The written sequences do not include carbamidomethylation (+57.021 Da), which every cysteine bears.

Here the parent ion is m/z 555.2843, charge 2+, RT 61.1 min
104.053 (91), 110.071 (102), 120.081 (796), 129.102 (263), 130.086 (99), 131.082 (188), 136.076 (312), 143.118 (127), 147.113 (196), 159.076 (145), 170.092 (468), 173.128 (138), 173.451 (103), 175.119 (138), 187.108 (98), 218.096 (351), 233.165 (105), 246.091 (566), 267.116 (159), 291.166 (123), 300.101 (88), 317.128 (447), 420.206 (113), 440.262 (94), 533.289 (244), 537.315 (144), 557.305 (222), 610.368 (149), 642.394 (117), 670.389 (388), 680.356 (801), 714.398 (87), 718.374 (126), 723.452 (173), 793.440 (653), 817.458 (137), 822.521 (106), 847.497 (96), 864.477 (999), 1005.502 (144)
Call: NMAIFLNMR
Match probability: 99%
Alternatives: none close
Modified residues: none | Error: +1.7 ppm | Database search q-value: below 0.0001 | Measured neutral mass: 1108.554 Da | Residues the ladder does not order: N1-M2, N7-M8
Marked peaks:
y_1 175.119
y_3 420.206
y_4 533.289
y_5 680.356
y_6 793.440
y_7 864.477
b_2 246.091
b_3 317.128
b_3-NH3 300.101
a_2 218.096
imm M 104.053
imm F 120.081

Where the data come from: Organisms in this study: Sulfurospirillum multivorans and Sulfurospirillum cavolei NBRC 109482. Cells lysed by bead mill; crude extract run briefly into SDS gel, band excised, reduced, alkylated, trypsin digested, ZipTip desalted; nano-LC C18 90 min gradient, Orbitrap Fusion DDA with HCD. The sample: material: cells; extract: crude extract, short SDS gel cleanup. Protease: trypsin. Peptides were fragmented with HCD and the spectra were recorded on Orbitrap Fusion.